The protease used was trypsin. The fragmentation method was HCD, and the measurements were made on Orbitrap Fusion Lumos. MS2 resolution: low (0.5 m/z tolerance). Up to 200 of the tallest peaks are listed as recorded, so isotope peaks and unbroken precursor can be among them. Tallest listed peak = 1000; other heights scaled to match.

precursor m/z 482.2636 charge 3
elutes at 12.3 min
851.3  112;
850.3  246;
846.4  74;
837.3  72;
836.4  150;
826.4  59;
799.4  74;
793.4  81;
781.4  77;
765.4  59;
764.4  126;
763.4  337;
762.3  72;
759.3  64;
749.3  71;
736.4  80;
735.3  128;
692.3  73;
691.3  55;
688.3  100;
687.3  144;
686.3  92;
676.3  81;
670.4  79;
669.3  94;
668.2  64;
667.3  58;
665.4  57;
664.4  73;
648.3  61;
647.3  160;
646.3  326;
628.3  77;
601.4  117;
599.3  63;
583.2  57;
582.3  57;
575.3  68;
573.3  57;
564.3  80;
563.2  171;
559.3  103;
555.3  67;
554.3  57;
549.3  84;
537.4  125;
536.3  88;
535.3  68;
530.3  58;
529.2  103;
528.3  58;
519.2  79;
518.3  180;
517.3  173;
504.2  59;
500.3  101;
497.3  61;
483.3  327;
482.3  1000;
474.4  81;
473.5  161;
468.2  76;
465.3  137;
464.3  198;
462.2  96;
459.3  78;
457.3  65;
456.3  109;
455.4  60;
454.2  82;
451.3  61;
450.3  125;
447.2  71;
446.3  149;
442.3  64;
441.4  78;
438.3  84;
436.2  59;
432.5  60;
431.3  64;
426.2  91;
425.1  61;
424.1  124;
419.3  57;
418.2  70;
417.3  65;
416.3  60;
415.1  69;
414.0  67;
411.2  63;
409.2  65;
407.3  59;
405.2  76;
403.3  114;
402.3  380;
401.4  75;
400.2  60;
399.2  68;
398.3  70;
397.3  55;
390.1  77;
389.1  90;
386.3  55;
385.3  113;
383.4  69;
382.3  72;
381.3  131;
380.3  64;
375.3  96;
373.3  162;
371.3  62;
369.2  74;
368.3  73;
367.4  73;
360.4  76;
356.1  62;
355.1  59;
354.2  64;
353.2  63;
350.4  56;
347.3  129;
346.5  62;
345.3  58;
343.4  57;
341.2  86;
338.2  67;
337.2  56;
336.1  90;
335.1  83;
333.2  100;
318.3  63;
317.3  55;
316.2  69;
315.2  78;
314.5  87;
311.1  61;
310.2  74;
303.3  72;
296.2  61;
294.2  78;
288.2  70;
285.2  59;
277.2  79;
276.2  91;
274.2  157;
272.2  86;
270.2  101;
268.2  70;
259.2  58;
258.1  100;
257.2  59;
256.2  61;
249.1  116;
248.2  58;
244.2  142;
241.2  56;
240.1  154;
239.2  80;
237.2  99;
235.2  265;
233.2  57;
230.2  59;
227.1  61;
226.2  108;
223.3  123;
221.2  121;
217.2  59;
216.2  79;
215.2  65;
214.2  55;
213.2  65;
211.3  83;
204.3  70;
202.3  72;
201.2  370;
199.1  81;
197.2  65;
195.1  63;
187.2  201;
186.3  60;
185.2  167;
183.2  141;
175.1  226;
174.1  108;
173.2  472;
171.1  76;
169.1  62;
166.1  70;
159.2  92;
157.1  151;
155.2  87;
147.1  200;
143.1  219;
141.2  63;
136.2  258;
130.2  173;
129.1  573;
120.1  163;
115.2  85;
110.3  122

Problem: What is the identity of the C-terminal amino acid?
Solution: Lysine (K)

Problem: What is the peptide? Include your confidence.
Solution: NEKLNSLEDVRK, probability 99%

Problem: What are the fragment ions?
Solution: y1-H2O 129.1, y1 147.1, y2 303.3, y3 402.3, y3 M+1 403.3, y4 517.3, b5 599.3, y5 646.3, y5 M+1 647.3, b6 686.3, y6 759.3, b7 799.4, y7 846.4

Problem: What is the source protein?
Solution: Catalase HPII (katE, P21179), residues 62 to 73.

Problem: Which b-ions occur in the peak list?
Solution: b5, b6 and b7.